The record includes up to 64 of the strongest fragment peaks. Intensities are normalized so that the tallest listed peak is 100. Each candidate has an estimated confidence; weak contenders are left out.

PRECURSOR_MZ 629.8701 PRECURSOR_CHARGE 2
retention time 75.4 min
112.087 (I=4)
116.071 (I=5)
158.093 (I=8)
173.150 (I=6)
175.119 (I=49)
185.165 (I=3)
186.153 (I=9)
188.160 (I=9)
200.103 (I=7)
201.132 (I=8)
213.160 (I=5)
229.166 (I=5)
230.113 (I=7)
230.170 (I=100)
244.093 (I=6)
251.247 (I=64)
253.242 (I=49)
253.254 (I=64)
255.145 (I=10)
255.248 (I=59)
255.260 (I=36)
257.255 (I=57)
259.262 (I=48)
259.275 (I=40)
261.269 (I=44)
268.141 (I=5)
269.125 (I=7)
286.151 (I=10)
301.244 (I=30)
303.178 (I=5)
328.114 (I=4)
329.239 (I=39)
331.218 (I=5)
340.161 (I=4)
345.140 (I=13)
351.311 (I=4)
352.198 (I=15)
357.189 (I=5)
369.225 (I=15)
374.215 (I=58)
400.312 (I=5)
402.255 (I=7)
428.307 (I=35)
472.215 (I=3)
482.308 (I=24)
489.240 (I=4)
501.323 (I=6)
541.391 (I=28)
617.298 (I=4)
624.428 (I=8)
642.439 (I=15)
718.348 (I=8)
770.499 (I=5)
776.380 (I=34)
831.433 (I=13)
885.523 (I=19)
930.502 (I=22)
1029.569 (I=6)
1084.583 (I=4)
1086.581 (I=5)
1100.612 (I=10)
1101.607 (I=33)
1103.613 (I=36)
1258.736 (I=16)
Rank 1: (tmt)-VVLTQDAQR - 0.99
Mods: a TMT 6/10/11-plex tag on the N-terminus
Chemical formula: C51[13C]4H96N15[15N]O17
Calculated mass: 1257.7244 Da
Mass error: +1.0 ppm
Explained intensity: 40%
Bond coverage: 8 of 8
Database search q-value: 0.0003
Precursor neutral mass: 1257.726 Da
Residues whose order the peaks leave open: none
Annotated peaks:
175.119 y1
303.178 y2
374.215 y3
489.240 y4
617.298 y5
718.348 y6
831.433 y7
930.502 y8
329.239 b1
428.307 b2
541.391 b3
642.439 b4
770.499 b5
885.523 b6
158.093 y1-NH3
286.151 y2-NH3
357.189 y3-NH3
472.215 y4-NH3
624.428 b4-H2O
301.244 a1
400.312 a2
1258.736 p
345.140 int TQD
112.087 R-NH3 immonium
230.170 cleaved tag
Likely also present: (tmt)-TAVC(cam)DIPPR [z=2] - y3 369.225, b2 402.255, y4 482.308, b3 501.323, b5 776.380

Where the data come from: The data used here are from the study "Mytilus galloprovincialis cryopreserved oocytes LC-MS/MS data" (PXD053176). The sample was prepared from Mytilus galloprovincialis. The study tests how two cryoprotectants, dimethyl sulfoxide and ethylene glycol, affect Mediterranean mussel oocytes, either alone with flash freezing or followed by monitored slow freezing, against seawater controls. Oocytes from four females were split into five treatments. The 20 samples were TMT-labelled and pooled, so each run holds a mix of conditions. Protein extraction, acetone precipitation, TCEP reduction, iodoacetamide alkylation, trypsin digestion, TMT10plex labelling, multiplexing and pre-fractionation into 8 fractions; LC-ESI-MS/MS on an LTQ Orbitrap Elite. The sample: material: oocytes; multiplexed conditions: seawater control, DMSO 1.5 M, ethylene glycol 1.5 M, each cryoprotectant with flash freezing or monitored slow freezing; fraction: 4. Digestion protease: trypsin. Acquired on LTQ Orbitrap Elite.